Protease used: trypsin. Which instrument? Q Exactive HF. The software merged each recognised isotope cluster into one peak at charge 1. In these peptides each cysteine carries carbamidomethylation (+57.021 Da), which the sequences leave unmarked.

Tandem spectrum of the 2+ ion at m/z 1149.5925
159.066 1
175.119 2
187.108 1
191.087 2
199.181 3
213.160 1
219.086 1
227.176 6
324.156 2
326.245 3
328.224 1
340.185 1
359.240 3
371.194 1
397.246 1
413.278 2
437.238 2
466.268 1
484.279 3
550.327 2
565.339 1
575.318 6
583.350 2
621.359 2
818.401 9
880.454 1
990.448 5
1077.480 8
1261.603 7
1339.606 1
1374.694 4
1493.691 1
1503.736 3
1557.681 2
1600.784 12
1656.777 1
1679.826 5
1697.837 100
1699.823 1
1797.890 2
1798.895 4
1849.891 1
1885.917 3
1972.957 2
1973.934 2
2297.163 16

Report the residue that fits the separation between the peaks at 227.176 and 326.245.
Delta = 99.069; match: valine (V) (residue mass 99.068).

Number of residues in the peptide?
Length: 23 residues.

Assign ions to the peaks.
{"175.119": "y1 +R", "359.240": "y3 +LA", "575.318": "y5 +TD", "818.401": "y8 +GAD", "990.448": "y10 +GD", "1077.480": "y11 +S", "1261.603": "y13 +LA", "1374.694": "y14 +L", "1503.736": "y15 +E", "1600.784": "y16 +P", "1697.837": "y17 +P", "1798.895": "y18 +T", "1885.917": "y19 +S", "1972.957": "y20 +S", "227.176": "b2 +LL", "326.245": "b3 +V", "413.278": "b4 +S", "1679.826": "y17-18", "583.350": "b6-18", "199.181": "a2", "187.108": "VS internal", "213.160": "LV internal", "324.156": "PPE internal", "340.185": "PEL internal", "437.238": "PPEL internal", "550.327": "PPELL internal", "621.359": "PPELLA internal"}

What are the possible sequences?
LLVSSTPPELLASGDGADTDLAR (99%)

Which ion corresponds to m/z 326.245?
Assignment for m/z 326.245: b3, i.e. the first 3 residues (LLV), charge 1+.

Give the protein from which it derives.
Thiol-disulfide oxidoreductase YkuV (ykuV, A0ABY3Z2H3), residues 525 to 547.

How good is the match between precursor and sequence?
m/z calculated: 1149.5948. Resulting error: -2.0 ppm.

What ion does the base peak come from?
You are looking at y17 at m/z 1697.837, which corresponds to the last 17 residues (PPELLASGDGADTDLAR), charge 1+.